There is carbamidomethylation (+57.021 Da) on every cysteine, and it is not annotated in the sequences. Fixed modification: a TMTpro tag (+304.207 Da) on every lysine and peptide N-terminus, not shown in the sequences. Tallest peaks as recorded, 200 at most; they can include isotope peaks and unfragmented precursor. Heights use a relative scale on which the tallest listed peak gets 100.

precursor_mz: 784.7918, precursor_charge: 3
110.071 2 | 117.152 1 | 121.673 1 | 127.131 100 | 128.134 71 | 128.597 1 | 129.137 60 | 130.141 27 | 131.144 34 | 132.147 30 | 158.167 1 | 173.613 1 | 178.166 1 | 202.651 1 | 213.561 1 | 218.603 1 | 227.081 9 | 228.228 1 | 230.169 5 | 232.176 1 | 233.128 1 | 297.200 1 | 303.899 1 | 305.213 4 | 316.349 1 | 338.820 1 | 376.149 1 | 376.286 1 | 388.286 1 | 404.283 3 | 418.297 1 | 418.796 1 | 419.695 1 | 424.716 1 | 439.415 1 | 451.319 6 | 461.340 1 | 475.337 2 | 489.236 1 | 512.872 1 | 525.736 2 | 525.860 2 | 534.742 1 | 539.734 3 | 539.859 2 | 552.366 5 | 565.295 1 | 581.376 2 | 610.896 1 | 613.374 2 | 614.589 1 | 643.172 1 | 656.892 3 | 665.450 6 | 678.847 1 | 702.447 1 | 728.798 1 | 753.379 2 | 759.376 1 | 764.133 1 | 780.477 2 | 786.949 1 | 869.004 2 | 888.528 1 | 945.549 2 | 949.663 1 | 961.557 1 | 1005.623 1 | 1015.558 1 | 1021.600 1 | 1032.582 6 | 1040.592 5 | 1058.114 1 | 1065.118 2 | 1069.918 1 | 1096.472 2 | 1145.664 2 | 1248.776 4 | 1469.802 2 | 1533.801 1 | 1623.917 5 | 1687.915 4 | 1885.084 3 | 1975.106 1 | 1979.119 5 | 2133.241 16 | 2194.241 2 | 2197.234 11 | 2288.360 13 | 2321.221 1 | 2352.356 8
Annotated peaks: 451.319 y1, 552.366 y2, 665.450 y3, 780.477 y4, 1040.592 y6, 404.283 b1, 418.796 b2(2+), 949.663 b3, 475.337 b3(2+), 539.859 b4(2+), 613.374 b5(2+), 656.892 b6(2+), 786.949 b8(2+), 1687.915 b9, 1885.084 y11-64, 1248.776 b6-64, 1623.917 b9-64, 376.286 a1, 2352.356 parent, 376.149 int(PYD), 489.236 int(PYDL), 305.213 whole tag, 127.131 tag reporter, 128.134 tag reporter, 129.137 tag reporter, 130.141 tag reporter, 131.144 tag reporter, 132.147 tag reporter
Candidate sequences:
1. VKLEM[Oxidation]SPYDLTK 0.99
Molecular formula: C88[13C]21H181N17[15N]6O30S | Matched intensity: 76% | Bond coverage: 10 of 11 | Residues whose order the peaks leave open: P7-Y8

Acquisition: Protein digestion was performed with trypsin. Measurements were performed with Orbitrap Exploris 480 as the instrument. Note that fragments of known charge are reported as if singly charged.